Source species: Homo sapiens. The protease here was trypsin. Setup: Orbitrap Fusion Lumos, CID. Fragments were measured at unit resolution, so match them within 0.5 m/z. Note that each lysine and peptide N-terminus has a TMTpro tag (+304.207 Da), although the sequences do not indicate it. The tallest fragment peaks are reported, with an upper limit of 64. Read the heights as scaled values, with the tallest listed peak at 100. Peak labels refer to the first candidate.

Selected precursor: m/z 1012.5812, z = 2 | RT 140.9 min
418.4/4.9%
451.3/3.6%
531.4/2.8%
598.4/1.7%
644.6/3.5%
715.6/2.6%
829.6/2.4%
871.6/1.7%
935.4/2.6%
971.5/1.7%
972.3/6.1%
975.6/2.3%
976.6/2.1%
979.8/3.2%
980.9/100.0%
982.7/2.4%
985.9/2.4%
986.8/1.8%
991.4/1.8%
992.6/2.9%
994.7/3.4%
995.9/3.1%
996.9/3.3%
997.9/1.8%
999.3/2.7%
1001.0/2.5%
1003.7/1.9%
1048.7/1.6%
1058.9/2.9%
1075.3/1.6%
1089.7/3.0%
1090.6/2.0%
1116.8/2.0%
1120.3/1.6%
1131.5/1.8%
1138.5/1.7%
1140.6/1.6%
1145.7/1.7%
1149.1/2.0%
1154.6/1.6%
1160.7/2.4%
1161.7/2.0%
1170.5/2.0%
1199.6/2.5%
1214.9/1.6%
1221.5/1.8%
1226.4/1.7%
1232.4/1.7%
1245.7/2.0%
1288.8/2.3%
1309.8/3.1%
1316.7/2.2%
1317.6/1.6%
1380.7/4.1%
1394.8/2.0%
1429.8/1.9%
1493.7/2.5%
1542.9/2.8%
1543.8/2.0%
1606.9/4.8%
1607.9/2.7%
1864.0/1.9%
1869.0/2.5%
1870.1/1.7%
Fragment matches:
mz,ion
935.4,y8
1309.8,y11 +NFL
1380.7,y12 +A
1493.7,y13 +L
1606.9,y14 +L
418.4,b1 +I
531.4,b2 +L
644.6,b3 +L
715.6,b4 +A
829.6,b5 +N
976.6,b6 +F
1089.7,b7 +L
1160.7,b8 +A
1288.8,b9 +Q
1090.6,b7 iso1
1161.7,b8 iso1
1607.9,y14 iso1
Peptide: ILLANFLAQTEALM(+15.99)R
Estimated probability: 90%
Theoretical neutral mass: 2023.1461 Da
Mass error: +0.9 ppm
Backbone bonds with an ion: 9 of 14
Organism: Homo sapiens
Stretches of unproven order: T10-R15